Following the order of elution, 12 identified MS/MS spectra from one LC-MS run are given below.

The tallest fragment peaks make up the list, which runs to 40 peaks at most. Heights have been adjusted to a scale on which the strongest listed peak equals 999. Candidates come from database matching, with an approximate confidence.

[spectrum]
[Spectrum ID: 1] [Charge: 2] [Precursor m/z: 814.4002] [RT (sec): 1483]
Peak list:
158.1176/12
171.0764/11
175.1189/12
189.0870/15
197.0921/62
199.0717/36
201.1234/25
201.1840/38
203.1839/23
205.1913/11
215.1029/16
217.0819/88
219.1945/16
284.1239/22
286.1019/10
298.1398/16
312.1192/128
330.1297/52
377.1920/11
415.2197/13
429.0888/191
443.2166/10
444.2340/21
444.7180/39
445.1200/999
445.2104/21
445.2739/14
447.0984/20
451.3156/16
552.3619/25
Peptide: [Acetyl]-ATDISESSGADTK[iTRAQ8plex]
Conf.: 90%
Close rivals: none
Modified residues: acetylation on the N-terminus and an iTRAQ 8-plex tag on K13
Error: -2.0 ppm
Fragment annotation:
197.0921 → b2-H2O
215.1029 → b2
312.1192 → b3-H2O
330.1297 → b3
415.2197 → a4
443.2166 → b4
451.3156 → y1
552.3619 → y2

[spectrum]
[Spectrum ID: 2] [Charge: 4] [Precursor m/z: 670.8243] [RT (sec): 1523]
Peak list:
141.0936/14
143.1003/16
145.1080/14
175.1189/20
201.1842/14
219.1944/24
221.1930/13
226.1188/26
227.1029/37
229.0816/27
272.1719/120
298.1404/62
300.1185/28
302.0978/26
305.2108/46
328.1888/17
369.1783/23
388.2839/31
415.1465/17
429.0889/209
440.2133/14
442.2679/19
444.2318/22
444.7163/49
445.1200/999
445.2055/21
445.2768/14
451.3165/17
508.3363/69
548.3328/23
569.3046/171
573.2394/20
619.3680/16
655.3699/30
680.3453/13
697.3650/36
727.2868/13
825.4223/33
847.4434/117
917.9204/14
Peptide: [Acetyl]-ADADK[iTRAQ8plex]PEAAAGDDGPQQQPAEPR
Conf.: 90%
Close rivals: none
Modified residues: acetylation on the N-terminus and an iTRAQ 8-plex tag on K5
Error: +0.1 ppm
Fragment annotation:
175.1189 → y1
229.0816 → b2
272.1719 → y2
298.1404 → internal PEA
300.1185 → b3
302.0978 → internal DAD
305.2108 → intact tag
369.1783 → internal PEAA
415.1465 → b4
440.2133 → internal PEAAA
569.3046 → y5
619.3680 → internal ADK[iTRAQ8plex]
697.3650 → y6
825.4223 → y7
847.4434 → b5

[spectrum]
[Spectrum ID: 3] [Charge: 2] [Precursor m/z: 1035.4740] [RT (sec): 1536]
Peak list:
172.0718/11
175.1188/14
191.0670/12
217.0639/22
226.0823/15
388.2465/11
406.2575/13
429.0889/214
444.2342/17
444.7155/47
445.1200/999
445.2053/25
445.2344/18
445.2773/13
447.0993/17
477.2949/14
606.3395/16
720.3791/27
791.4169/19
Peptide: [iTRAQ8plex]-TAENATSGETLEENGAGD
Conf.: 90%
Close rivals: none
Modified residues: an iTRAQ 8-plex tag on the N-terminus
Error: -0.2 ppm
Fragment annotation:
191.0670 → y2
406.2575 → b1
477.2949 → b2
606.3395 → b3
720.3791 → b4
791.4169 → b5

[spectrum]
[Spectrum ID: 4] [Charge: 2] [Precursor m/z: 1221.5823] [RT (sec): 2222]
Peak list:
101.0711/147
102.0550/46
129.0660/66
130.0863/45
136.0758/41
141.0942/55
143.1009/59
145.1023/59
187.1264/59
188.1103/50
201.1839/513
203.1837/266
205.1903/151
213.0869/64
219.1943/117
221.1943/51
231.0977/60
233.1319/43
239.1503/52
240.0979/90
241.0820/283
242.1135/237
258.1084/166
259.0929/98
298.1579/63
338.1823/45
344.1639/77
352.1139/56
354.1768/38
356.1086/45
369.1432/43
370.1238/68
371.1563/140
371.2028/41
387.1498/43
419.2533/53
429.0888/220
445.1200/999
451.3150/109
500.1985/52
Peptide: [Acetyl]-AQEEEDVRDYNLTEEQK[iTRAQ8plex]
Conf.: 90%
Close rivals: none
Modified residues: acetylation on the N-terminus and an iTRAQ 8-plex tag on K17
Error: -0.0 ppm
Fragment annotation:
101.0711 → immonium Q
102.0550 → immonium E
136.0758 → immonium Y
242.1135 → b2
371.1563 → b3
451.3150 → y1
500.1985 → b4

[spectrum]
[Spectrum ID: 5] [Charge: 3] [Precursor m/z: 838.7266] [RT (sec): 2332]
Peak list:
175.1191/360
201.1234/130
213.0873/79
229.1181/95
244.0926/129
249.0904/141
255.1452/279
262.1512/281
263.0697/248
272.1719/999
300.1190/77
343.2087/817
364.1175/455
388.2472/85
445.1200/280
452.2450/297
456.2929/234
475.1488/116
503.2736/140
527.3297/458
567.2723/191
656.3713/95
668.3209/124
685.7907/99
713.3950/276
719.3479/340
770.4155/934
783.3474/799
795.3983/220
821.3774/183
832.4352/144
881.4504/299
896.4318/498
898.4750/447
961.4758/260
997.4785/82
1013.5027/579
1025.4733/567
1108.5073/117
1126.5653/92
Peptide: [iTRAQ8plex]-M[Oxidation]DTDLETM[Oxidation]DLDQGGEALAPR
Conf.: 99%
Close rivals: none
Modified residues: an iTRAQ 8-plex tag on the N-terminus, oxidation on M1 and oxidation on M8
Error: +0.4 ppm
Fragment annotation:
175.1191 → y1
201.1234 → internal DL-CO
229.1181 → internal DL
244.0926 → internal DQ
249.0904 → internal TM[Oxidation]
255.1452 → y2-NH3
263.0697 → internal M[Oxidation]D
272.1719 → y2
343.2087 → y3
364.1175 → internal TM[Oxidation]D
452.2450 → b1
456.2929 → y4
503.2736 → b2-CH4SO
527.3297 → y5
567.2723 → b2
656.3713 → y6
668.3209 → b3
713.3950 → y7
719.3479 → b4-CH4SO
770.4155 → y8
783.3474 → b4
832.4352 → b5-CH4SO
881.4504 → y9-NH3
896.4318 → b5
898.4750 → y9
961.4758 → b6-CH4SO
997.4785 → a6
1013.5027 → y10
1025.4733 → b6
1108.5073 → b7-H2O

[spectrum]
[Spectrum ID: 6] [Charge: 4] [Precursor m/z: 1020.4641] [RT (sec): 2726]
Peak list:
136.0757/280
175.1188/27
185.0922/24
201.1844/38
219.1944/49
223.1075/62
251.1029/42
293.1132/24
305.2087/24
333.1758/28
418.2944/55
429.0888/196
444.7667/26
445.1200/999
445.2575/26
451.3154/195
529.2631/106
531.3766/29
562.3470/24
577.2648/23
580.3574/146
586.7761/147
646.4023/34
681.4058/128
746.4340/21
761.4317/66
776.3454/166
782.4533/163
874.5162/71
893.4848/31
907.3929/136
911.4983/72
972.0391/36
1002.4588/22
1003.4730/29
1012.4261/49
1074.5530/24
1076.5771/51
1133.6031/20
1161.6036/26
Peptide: [iTRAQ8plex]-LLDDISNGYDDTEDGGHTLGDC[Carbamidomethyl]SYSYETTEK[iTRAQ8plex]
Conf.: 90%
Close rivals: none
Modified residues: an iTRAQ 8-plex tag on the N-terminus, carbamidomethylation on C22 and an iTRAQ 8-plex tag on K31
Error: -2.4 ppm
Fragment annotation:
136.0757 → immonium Y
305.2087 → intact tag
418.2944 → b1
451.3154 → y1
529.2631 → y6-NH3 2+
531.3766 → b2
562.3470 → y2-H2O
580.3574 → y2
646.4023 → b3
681.4058 → y3
761.4317 → b4
782.4533 → y4
874.5162 → b5
893.4848 → y5-H2O
911.4983 → y5
1074.5530 → y6

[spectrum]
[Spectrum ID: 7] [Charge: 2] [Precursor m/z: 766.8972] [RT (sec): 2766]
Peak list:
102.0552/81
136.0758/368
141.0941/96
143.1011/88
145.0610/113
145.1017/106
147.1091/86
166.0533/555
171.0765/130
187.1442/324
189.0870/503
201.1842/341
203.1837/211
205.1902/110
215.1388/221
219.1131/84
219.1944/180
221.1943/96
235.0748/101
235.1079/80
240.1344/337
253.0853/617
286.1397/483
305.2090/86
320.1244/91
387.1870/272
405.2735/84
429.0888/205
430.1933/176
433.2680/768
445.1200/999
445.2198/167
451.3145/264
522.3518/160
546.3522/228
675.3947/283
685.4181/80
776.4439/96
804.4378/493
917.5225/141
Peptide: [iTRAQ8plex]-QIEELYSISM[Oxidation]
Conf.: 99%
Close rivals: none
Modified residues: an iTRAQ 8-plex tag on the N-terminus and oxidation on M10
Error: +3.4 ppm
Fragment annotation:
102.0552 → immonium E
136.0758 → immonium Y
166.0533 → y1
189.0870 → y2-CH4SO
235.0748 → y2-H2O
253.0853 → y2
305.2090 → intact tag
405.2735 → a1
433.2680 → b1
546.3522 → b2
675.3947 → b3
776.4439 → a4
804.4378 → b4
917.5225 → b5

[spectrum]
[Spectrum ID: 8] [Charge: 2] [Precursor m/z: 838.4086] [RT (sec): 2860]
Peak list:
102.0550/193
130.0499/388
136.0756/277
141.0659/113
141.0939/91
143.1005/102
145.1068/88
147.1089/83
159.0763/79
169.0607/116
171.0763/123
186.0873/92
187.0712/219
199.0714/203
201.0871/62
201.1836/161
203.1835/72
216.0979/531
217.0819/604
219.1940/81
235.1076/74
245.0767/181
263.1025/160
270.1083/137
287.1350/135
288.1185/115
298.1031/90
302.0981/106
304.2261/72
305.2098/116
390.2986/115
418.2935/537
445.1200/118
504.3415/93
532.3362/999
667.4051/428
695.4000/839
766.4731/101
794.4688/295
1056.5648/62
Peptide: [iTRAQ8plex]-LNYVFDEGEANT
Conf.: 90%
Close rivals: none
Modified residues: an iTRAQ 8-plex tag on the N-terminus
Error: -1.0 ppm
Fragment annotation:
102.0550 → y1-H2O
136.0756 → immonium Y
159.0763 → internal EG-CO
169.0607 → internal EG-H2O
186.0873 → internal AN
187.0712 → internal EG
201.0871 → internal EA
216.0979 → y2-H2O
217.0819 → y2-NH3
235.1076 → internal FD-CO
245.0767 → internal DE
263.1025 → internal FD
287.1350 → y3-H2O
288.1185 → y3-NH3
302.0981 → internal DEG
305.2098 → intact tag
390.2986 → a1
418.2935 → b1
504.3415 → a2
532.3362 → b2
667.4051 → a3
695.4000 → b3
766.4731 → a4
794.4688 → b4
1056.5648 → b6

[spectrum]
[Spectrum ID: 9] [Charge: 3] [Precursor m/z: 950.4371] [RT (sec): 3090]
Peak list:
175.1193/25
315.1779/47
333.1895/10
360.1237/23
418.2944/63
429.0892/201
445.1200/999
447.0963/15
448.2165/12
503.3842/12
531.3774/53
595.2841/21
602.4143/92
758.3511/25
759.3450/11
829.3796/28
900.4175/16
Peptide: [iTRAQ8plex]-LLAPDM[Oxidation]FTESDDM[Oxidation]FAAYFDSAR
Conf.: 90%
Close rivals: none
Modified residues: an iTRAQ 8-plex tag on the N-terminus, oxidation on M6 and oxidation on M13
Error: +0.6 ppm
Fragment annotation:
175.1193 → y1
315.1779 → y3-H2O
333.1895 → y3
360.1237 → internal PDM[Oxidation]
418.2944 → b1
448.2165 → y4
503.3842 → a2
531.3774 → b2
595.2841 → y5
602.4143 → b3
758.3511 → y6
759.3450 → y6 M+1
829.3796 → y7
900.4175 → y8

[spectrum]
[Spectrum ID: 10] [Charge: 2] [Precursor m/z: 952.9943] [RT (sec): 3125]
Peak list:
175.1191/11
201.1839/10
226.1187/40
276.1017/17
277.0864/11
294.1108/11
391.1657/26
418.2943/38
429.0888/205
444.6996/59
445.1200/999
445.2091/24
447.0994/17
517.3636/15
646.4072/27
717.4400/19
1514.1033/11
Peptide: [iTRAQ8plex]-LVEALESPLEEPQM[Oxidation]
Conf.: 90%
Close rivals: none
Modified residues: an iTRAQ 8-plex tag on the N-terminus and oxidation on M14
Error: -0.8 ppm
Fragment annotation:
276.1017 → y2-H2O
277.0864 → y2-NH3
294.1108 → y2
391.1657 → y3
418.2943 → b1
517.3636 → b2
646.4072 → b3
717.4400 → b4

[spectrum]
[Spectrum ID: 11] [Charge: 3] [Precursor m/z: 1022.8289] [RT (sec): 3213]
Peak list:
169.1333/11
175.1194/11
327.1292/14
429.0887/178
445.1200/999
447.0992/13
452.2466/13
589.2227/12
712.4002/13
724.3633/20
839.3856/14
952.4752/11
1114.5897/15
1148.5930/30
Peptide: [iTRAQ8plex]-M[Oxidation]LFFSPAPDNFDSEPVLDSFDLSR
Conf.: 90%
Close rivals: none
Modified residues: an iTRAQ 8-plex tag on the N-terminus and oxidation on M1
Error: +0.4 ppm
Fragment annotation:
175.1194 → y1
452.2466 → b1
712.4002 → b3
724.3633 → y6
839.3856 → y7
952.4752 → y8
1114.5897 → b7
1148.5930 → y10

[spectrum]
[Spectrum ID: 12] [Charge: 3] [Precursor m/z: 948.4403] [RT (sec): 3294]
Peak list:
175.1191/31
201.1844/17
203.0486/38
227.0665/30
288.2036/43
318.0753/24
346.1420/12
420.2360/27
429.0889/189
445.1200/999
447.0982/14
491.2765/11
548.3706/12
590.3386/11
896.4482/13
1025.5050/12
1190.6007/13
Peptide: [Acetyl]-C[Carbamidomethyl]DFTEDQTAEFK[iTRAQ8plex]EAFQLFDR
Conf.: 90%
Close rivals: none
Modified residues: acetylation on the N-terminus, carbamidomethylation on C1 and an iTRAQ 8-plex tag on K12
Error: -2.5 ppm
Fragment annotation:
175.1191 → y1
203.0486 → b1
318.0753 → b2
1025.5050 → y8

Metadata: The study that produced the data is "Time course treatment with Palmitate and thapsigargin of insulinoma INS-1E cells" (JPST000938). Sample species: Rattus rattus. Enzyme: trypsin. Spectra from LTQ Orbitrap Velos, fragmentation method HCD.